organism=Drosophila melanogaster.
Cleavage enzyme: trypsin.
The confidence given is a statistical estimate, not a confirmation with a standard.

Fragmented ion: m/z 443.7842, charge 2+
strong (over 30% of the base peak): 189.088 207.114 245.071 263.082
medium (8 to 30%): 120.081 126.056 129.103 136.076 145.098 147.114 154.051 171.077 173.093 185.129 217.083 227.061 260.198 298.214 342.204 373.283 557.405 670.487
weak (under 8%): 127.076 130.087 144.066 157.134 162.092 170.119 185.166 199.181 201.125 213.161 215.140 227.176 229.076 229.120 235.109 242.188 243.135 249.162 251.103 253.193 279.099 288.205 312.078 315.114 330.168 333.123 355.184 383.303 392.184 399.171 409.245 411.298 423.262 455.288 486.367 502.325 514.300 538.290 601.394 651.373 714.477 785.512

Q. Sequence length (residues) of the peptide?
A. The peptide is 8 residues long.

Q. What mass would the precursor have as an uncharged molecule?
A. Mass (neutral) 885.554 Da, computed as (m/z − 1.00728) × 2.

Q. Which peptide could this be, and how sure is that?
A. SELALILK [99%]

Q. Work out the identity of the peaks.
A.
* 129.103 = y1-18
* 130.087 = y1-17
* 147.114 = y1
* 189.088 = a2
* 217.083 = b2
* 242.188 = y2-18
* 260.198 = y2
* 298.214 = int. LAL
* 330.168 = b3
* 373.283 = y3
* 411.298 = int. LALI
* 486.367 = y4
* 557.405 = y5
* 670.487 = y6

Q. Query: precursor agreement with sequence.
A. By calculation the m/z is 443.7840, which means an error of +0.4 ppm.